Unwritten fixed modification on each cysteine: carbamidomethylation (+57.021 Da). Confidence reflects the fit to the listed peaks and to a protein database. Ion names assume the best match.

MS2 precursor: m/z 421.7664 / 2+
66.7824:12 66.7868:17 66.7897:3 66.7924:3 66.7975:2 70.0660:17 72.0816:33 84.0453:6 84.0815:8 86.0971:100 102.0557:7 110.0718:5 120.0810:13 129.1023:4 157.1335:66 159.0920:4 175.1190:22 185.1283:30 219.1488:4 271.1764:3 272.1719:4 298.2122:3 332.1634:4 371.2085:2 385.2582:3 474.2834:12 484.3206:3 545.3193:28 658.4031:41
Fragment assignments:
y1	175.1190
y3	474.2834
y4	545.3193
y5	658.4031
b2	185.1283
b3	298.2122
y2-NH3	271.1764
a2	157.1335
LAW internal	371.2085
imm. L/I	86.0971
imm. W	159.0920
Candidates, best first:
1. ALLAWLR 0.95
Chemical formula: C41H67N11O8
Intensity explained: 68%
Backbone bonds with an ion: 4 of 6
Observed mass: 841.518 Da
Order taken from the database: A1-L2, W5-L6

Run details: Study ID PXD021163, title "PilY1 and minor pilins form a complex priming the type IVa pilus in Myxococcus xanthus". The material is from Myxococcus xanthus DK 1622. Experimental condition: strain: DK1622 derivative. Proteins were cut into peptides with trypsin. Instrument of acquisition: Q Exactive.